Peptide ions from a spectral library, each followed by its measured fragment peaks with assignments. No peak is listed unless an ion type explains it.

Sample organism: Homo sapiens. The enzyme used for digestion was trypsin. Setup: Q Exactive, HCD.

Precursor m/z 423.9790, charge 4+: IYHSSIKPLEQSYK
101.071 : 6 <imm(Q)>, 102.055 : 5 <imm(E)>, 110.071 : 33 <imm(H)>, 129.102 : 100 <y1-H2O>, 130.086 : 21 <y1-NH3>,
136.075 : 48 <imm(Y)>, 147.112 : 25 <y1>, 183.149 : 17 <internal-PL-CO>, 211.143 : 9 <internal-PL>, 225.097 : 7 <internal-HS>,
242.185 : 5 <internal-IK>, 249.159 : 4 <a2>, 273.134 : 16 <internal-YH-CO>, 301.129 : 70 <internal-YH>, 310.176 : 11 <y2>,
312.129 : 4 <internal-HSS>, 340.186 : 8 <internal-PLE>, 388.161 : 6 <internal-YHS>, 397.206 : 15 <y3>, 414.211 : 6 <b3>,
432.725 : 19 <y7++>, 463.758 : 2 <b8++>, 468.243 : 4 <internal-PLEQ>, 472.919 : 12 <y12+++>, 475.192 : 4 <internal-YHSS>,
496.772 : 4 <y8++>, 507.254 : 4 <y4-H2O>, 508.239 : 13 <y4-NH3>, 525.268 : 10 <y4>, 527.275 : 7 <y13+++>,
553.309 : 4 <y9++>, 555.275 : 4 <internal-PLEQS>, 560.280 : 5 <a5>, 570.265 : 14 <b5-H2O>, 588.275 : 9 <b5>,
631.837 : 5 <y11-NH3++>, 636.296 : 7 <y5-H2O>, 640.345 : 14 <y11++>, 654.307 : 17 <y5>, 683.353 : 5 <b6-H2O>,
708.874 : 4 <y12++>, 767.392 : 16 <y6>, 846.434 : 6 <y7-H2O>, 847.419 : 13 <y7-NH3>, 864.443 : 62 <y7>,
992.535 : 5 <y8>
Match confidence: 0.99